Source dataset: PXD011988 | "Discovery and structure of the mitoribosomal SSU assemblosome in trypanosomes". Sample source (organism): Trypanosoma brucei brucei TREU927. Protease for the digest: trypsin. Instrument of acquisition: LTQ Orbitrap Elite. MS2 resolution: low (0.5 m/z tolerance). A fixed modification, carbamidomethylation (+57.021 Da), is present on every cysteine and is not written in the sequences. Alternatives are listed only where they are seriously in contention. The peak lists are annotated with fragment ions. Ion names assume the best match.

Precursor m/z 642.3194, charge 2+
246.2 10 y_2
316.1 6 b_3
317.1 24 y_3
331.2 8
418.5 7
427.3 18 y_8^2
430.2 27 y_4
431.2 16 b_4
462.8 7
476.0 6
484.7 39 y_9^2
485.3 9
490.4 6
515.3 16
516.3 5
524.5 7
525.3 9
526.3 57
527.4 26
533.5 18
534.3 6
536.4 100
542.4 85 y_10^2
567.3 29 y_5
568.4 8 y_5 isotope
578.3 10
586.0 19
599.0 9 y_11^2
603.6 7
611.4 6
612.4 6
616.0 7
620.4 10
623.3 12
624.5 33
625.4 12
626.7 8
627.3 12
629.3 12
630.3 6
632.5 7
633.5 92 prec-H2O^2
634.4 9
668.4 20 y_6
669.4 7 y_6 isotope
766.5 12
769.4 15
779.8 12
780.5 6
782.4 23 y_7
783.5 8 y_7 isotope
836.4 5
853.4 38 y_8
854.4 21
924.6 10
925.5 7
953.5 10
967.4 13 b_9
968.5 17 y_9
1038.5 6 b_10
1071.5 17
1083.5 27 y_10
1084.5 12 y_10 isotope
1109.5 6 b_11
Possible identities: {"SIDDANTHLAAR": 0.99}
Modified residues: none
Elemental formula: C52H86N18O20
Bond coverage: 11 of 11
Precursor neutral mass: 1282.624 Da
Order not shown by the fragments: none